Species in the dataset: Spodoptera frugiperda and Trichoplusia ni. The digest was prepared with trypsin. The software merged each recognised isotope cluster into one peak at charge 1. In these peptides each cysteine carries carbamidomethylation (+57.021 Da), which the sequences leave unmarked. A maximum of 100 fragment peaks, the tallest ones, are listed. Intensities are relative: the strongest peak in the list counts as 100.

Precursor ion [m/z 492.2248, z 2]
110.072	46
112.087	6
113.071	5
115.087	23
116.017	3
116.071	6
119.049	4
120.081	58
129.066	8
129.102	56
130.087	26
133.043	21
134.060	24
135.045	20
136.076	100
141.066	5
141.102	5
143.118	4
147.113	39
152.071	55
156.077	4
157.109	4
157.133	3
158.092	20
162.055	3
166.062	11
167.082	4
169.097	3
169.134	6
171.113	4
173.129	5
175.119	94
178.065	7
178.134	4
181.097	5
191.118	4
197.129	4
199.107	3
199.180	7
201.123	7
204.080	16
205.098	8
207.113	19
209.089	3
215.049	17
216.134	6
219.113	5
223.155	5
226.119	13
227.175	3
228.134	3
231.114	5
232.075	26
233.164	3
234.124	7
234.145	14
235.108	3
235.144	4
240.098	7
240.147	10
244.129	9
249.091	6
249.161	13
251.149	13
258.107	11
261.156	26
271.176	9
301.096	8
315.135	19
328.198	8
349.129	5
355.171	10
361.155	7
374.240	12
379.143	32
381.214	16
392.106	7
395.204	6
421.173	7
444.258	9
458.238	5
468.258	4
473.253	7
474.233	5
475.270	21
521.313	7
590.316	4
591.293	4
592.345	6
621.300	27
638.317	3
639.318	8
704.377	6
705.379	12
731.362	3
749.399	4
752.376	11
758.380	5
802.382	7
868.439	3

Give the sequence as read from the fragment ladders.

Precursor neutral mass is 982.435 Da (m/z 492.2248, charge state 2+).

In the y series, reading runs from the C-terminus and begins at water plus a proton (19.018):
y1 147.113: +128.095 = K
y2 261.156: +114.043 = N
y3 374.240: +113.084 = L/I
y4 521.313: +147.073 = F
y5 592.345: +71.032 = A
y6 752.376: +160.031 = C(+57.02)
Delta (MH+ - last y): 231.07 = a gap, perhaps A + C(+57.02)

b series, reading in from the N-terminus, initial value a proton (1.007):
b2 232.075: +231.068 = a gap, perhaps A + C(+57.02)
b3 392.106: +160.031 = C(+57.02)

From these steps alone: <gap 231.068>CAFLNK. I and L are not distinguished.

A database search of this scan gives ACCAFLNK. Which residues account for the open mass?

231.068 Da is AC(+57.02), whose residues add up to 231.068.
Its calculated mass is 982.436 Da, and the precursor gives 982.435.

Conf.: 99%
Explained peaks: 147.113: y1 | 261.156: y2 | 374.240: y3 | 521.313: y4 | 592.345: y5 | 752.376: y6 | 232.075: b2 | 392.106: b3 | 129.102: y1-H2O | 130.087: y1-NH3 | 244.129: y2-NH3 | 204.080: a2 | 120.081: immonium F | 133.043: immonium C(cam)